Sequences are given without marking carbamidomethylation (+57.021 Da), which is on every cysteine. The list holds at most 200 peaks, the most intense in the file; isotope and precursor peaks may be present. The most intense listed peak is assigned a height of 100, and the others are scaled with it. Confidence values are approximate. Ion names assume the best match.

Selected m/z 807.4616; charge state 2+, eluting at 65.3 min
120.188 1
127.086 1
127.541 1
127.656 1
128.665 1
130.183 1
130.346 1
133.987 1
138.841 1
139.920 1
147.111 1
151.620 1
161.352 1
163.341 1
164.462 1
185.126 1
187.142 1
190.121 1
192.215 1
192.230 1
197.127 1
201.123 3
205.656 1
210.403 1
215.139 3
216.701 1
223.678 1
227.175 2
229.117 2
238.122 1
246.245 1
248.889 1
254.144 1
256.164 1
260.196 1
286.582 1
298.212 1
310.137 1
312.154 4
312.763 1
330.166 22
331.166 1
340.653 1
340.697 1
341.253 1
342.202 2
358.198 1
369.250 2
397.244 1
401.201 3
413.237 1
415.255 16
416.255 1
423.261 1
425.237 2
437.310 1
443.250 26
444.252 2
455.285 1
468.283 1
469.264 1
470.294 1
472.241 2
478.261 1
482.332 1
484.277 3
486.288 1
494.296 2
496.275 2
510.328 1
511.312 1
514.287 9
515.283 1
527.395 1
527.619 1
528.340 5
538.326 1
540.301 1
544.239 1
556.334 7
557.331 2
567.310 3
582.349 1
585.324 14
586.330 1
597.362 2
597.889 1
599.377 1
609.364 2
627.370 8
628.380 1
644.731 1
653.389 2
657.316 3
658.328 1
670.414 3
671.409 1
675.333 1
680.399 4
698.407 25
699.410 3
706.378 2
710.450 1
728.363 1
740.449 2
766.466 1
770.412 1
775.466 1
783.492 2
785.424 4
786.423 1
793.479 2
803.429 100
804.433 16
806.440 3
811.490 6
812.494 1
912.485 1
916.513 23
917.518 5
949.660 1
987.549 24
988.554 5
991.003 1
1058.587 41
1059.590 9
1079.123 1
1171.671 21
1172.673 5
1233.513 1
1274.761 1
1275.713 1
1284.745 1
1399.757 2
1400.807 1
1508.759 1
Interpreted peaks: 803.429 [y7]; 1058.587 [y10]; 443.250 [b4]; 698.407 [b7]; 987.549 [y9]; 916.513 [y8]; 330.166 [b3]; 1171.671 [y11]; 804.433 [y7 isotope]; 415.255 [a4]; 1059.590 [y10 isotope]; 627.370 [b6]; 556.334 [b5]; 811.490 [b8]; 988.554 [y9 isotope]; 528.340 [a5]; 1172.673 [y11 isotope]; 917.518 [y8 isotope]; 312.154 [b3-H2O]; 785.424 [y7-H2O]; 680.399 [b7-H2O]; 670.414 [a7]; 699.410 [b7 isotope]; 215.139 [b2]; 201.123 [internal DI-CO]; 609.364 [b6-H2O]; 494.296 [y4]; 369.250 [internal IIAA]; 444.252 [b4 isotope]; 783.492 [a8]; 227.175 [internal II]; 342.202 [internal DII]; 793.479 [b8-H2O]; 706.378 [y6]; 425.237 [b4-H2O]; 229.117 [internal DI]; 413.237 [internal DIIA]; 538.326 [b5-H2O]; 812.494 [b8 isotope]; 544.239 [internal PPDAY]; 256.164 [internal IAA]; 1284.745 [y12]; 298.212 [internal IIA]; 599.377 [a6]; 331.166 [b3 isotope]; 187.142 [a2]; 423.261 [y3]; 185.126 [internal IA]; 147.111 [y1]; 197.127 [b2-H2O]; 786.423 [y7-H2O isotope]; 310.137 [internal PPD]; 416.255 [a4 isotope]; 260.196 [y2]
Interpretation: LTDIIAAIPPDAYLK, 99%
Mods: none | Monoisotopic mass: 1612.9076 Da | Share of listed intensity explained: 82% | Cleavages seen: 12 of 14 | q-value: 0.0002 | Species: Schizosaccharomyces pombe | Order taken from the database: L1-T2, P10-D11

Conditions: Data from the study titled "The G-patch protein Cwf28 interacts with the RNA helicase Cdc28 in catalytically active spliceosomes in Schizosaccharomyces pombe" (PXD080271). In terms of species, the sample is from Schizosaccharomyces pombe. The sample: strain: h- cwf28-TAP::KanMX4; genotype: Cwf28 C-terminally TAP-tagged; material: tandem affinity purification eluate from cells; treatment: bait: Cwf28-TAP; medium: YE + 5S, 32 °C; extract: tandem affinity purification, tryptic digest. Cleavage enzyme: trypsin. Instrument = LTQ Orbitrap Elite; fragmentation = HCD.